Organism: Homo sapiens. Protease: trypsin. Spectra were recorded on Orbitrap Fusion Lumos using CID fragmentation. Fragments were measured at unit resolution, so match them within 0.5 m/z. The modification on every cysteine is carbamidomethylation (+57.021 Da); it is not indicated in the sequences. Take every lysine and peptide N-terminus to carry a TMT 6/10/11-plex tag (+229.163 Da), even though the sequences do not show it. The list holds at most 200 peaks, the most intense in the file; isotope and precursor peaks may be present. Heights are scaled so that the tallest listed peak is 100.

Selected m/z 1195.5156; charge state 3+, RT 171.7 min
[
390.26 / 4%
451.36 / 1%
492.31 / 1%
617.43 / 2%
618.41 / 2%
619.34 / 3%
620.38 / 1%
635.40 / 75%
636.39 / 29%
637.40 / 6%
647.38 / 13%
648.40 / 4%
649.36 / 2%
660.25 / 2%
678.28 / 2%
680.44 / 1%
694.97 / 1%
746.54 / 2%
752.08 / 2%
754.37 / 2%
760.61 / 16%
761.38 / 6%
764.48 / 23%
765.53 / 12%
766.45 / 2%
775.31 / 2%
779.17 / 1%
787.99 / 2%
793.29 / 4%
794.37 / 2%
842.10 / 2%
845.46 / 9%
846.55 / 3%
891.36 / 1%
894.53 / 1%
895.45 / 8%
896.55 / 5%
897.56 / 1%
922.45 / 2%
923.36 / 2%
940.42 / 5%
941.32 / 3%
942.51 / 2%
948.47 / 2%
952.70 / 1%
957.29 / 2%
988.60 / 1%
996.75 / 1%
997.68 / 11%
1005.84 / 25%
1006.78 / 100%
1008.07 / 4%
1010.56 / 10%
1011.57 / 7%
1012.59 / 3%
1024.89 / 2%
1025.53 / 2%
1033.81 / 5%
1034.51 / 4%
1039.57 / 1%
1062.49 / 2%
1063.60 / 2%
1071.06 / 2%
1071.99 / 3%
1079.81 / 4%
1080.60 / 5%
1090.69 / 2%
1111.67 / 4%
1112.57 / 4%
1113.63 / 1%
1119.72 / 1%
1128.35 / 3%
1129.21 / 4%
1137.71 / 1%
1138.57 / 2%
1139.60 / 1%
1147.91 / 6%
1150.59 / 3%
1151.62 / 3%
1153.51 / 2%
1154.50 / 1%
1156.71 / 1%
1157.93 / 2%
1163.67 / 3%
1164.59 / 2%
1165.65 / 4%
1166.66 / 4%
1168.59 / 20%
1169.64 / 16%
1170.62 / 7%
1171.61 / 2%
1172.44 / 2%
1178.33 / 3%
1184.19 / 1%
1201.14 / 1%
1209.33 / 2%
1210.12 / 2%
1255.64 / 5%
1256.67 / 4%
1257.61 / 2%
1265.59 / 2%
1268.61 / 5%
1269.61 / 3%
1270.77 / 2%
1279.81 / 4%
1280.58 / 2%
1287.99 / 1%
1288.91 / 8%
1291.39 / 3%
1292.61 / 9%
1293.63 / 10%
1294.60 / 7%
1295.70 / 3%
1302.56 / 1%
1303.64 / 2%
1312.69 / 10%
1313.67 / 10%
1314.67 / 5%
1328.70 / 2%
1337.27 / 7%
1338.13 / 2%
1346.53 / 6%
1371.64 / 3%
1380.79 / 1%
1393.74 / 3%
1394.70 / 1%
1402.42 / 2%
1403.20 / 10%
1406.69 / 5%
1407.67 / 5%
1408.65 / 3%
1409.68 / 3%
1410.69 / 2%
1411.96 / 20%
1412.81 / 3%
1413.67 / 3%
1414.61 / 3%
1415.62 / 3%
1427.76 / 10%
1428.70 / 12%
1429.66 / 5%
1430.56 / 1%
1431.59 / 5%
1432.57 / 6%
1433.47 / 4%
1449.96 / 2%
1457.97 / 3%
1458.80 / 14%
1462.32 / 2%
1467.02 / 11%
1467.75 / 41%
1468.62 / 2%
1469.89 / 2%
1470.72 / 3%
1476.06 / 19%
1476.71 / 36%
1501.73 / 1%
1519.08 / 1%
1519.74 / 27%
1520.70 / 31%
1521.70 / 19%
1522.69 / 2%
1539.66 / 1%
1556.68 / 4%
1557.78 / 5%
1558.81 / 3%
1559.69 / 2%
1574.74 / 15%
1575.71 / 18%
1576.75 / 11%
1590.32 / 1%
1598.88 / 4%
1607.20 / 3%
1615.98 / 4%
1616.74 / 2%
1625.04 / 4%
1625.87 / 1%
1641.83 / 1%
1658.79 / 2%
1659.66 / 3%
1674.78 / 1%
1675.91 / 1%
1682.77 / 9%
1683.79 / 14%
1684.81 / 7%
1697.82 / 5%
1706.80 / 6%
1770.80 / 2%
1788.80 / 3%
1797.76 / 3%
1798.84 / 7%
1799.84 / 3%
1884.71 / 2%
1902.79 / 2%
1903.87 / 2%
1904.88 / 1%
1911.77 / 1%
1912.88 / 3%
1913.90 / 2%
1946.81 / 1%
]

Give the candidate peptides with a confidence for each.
{"CPCPTCGTENIYDNVFDGSGTDMEPSLYR": "very strong"}

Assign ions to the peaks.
[(635.40, "y5"), (1520.70, "b11 isotope"), (636.39, "y5 isotope"), (1519.74, "b11"), (1005.84, "b15++"), (764.48, "y6"), (1168.59, "y10"), (1476.06, "b24++"), (1169.64, "y10 isotope"), (760.61, "b11++"), (1574.74, "y14"), (647.38, "b3"), (765.53, "y6 isotope"), (1010.56, "y8"), (1427.76, "y13"), (1312.69, "y12"), (1292.61, "b9"), (845.46, "b5"), (1682.77, "b12"), (895.45, "y7"), (1011.57, "y8 isotope"), (1255.64, "y11"), (1406.69, "b10"), (896.55, "y7 isotope"), (1407.67, "b10 isotope"), (648.40, "b3 isotope"), (1256.67, "y11 isotope"), (390.26, "b1"), (1111.67, "y9"), (846.55, "b5 isotope"), (1797.76, "b13"), (1163.67, "b8"), (1150.59, "y10-H2O"), (619.34, "a3"), (1062.49, "b7"), (1469.89, "y26++"), (1164.59, "b8 isotope"), (617.43, "y5-H2O"), (1063.60, "b7 isotope")]